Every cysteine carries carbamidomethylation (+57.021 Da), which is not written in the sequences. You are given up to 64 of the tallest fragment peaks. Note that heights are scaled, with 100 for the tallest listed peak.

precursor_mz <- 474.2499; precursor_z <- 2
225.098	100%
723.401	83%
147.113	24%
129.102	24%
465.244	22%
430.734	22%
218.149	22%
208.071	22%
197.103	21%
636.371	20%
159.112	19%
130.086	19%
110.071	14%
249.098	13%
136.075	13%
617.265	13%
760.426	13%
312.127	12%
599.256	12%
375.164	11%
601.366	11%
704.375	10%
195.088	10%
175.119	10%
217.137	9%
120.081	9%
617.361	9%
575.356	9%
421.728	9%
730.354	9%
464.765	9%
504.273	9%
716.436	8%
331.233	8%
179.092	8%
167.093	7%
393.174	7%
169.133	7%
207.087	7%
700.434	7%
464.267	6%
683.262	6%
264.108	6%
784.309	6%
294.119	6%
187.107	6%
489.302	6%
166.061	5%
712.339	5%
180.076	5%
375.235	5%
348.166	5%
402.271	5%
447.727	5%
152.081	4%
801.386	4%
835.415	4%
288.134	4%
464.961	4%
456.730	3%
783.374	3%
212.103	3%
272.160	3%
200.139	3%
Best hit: SHSFSALAK (prob. 99%)
Precursor error: -2.1 ppm; Bonds covered: 8 of 8; Species: Homo sapiens; Neutral mass: 946.485 Da
Annotation: 147.113 -> y1, 218.149 -> y2, 331.233 -> y3, 402.271 -> y4, 489.302 -> y5, 636.371 -> y6, 723.401 -> y7, 430.734 -> y8^2, 225.098 -> b2, 312.127 -> b3, 617.265 -> b6, 730.354 -> b7, 801.386 -> b8, 129.102 -> y1-H2O, 130.086 -> y1-NH3, 200.139 -> y2-H2O, 421.728 -> y8-H2O^2, 207.087 -> b2-H2O, 294.119 -> b3-H2O, 599.256 -> b6-H2O, 712.339 -> b7-H2O, 783.374 -> b8-H2O, 197.103 -> a2, 465.244 -> prec-H2O^2, 272.160 -> int. SAL, 393.174 -> int. SFSA, 110.071 -> imm(H), 120.081 -> imm(F)

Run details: The sample was taken from Homo sapiens. Fragmentation mode: HCD.